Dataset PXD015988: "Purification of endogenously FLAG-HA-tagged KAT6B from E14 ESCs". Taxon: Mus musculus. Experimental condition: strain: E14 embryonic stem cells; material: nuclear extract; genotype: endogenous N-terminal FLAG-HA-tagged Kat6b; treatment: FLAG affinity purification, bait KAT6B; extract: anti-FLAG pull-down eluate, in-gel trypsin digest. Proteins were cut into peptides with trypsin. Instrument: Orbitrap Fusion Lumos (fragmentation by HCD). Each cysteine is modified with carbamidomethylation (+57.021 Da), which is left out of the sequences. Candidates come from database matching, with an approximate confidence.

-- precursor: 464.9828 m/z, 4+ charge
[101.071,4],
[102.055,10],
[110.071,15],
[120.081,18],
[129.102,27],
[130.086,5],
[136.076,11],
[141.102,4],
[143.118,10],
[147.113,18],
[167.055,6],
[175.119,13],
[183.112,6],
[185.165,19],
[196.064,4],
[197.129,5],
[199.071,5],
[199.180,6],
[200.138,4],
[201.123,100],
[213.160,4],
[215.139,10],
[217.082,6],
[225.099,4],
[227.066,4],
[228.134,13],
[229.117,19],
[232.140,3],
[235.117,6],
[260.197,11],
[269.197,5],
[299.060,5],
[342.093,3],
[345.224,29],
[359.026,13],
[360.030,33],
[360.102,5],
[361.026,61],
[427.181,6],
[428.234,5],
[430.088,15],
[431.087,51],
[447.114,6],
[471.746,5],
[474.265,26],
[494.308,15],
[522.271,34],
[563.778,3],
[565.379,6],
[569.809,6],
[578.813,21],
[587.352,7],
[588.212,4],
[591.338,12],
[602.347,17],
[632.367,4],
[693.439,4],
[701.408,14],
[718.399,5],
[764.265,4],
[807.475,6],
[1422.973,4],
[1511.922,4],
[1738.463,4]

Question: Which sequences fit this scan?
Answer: DLEDDIITSHSHPHIK (confidence 0.99)

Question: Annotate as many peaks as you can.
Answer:
- Imm-E, 102.055
- Imm-H, 110.071
- y1-H2O+, 129.102
- y1-NH3+, 130.086
- y1+, 147.113
- a2+, 201.123
- b2+, 229.117
- y2+, 260.197
- internal EDD-H2O, 342.093
- internal EDD, 360.102
- y7++, 428.234
- y8++, 471.746
- y4+, 494.308
- y9++, 522.271
- y10-H2O++, 569.809
- y10++, 578.813
- b5+, 588.212
- y6+, 718.399
Probably co-isolated: LVRPVQNLELGR, 3+, precursor 465.28. Ions: y1+ 175.119, b2+ 213.160, y2+ 232.140, y3+ 345.224, y4+ 474.265, b5+ 565.379, y5+ 587.352, b6+ 693.439